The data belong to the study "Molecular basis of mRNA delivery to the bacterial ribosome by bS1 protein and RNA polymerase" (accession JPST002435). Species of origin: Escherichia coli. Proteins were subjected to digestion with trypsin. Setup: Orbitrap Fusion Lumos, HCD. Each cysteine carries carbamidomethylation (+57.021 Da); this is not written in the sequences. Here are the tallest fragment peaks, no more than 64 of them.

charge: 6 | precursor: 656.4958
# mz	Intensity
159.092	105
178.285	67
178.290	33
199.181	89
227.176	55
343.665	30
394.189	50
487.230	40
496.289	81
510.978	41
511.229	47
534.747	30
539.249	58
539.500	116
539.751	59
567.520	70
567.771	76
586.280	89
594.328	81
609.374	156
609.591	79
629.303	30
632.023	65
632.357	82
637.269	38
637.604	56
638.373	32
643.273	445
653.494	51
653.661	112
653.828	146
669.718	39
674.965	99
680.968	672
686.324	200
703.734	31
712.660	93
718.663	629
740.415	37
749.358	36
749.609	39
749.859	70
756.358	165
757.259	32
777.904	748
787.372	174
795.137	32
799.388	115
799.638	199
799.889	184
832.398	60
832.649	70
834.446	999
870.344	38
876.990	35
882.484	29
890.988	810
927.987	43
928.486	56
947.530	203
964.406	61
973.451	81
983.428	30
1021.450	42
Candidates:
1. RLPELMSLLRDDDILILTADHGCDPTWTGTDHTR - good, 90%
Explained intensity: 78%; Backbone bonds with an ion: 15 of 33; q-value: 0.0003; Source protein: Phosphopentomutase (deoB, P0A6K8); Location: 328-361; Protein's organism: Escherichia coli; Neutral mass: 3932.931 Da
What each peak is: 629.303 y5, 686.324 y6, 343.665 y6++, 787.372 y7, 394.189 y7++, 973.451 y8, 487.230 y8++, 586.280 y10++, 609.591 y16+++, 964.406 y17++, 643.273 y17+++, 680.968 y18+++, 718.663 y19+++, 756.358 y20+++, 832.398 y22+++, 496.289 b4, 609.374 b5, 740.415 b6, 777.904 b13++, 834.446 b14++, 890.988 b15++, 594.328 b15+++, 947.530 b16++, 632.023 b16+++, 669.718 b17+++, 511.229 y4-NH3, 653.494 parent-H2O^6, 653.661 parent-NH3^6, 199.181 LL-CO internal, 227.176 LL internal, 159.092 immonium W, 632.357 b16+++ M+1, 653.828 parent-NH3^6 M+1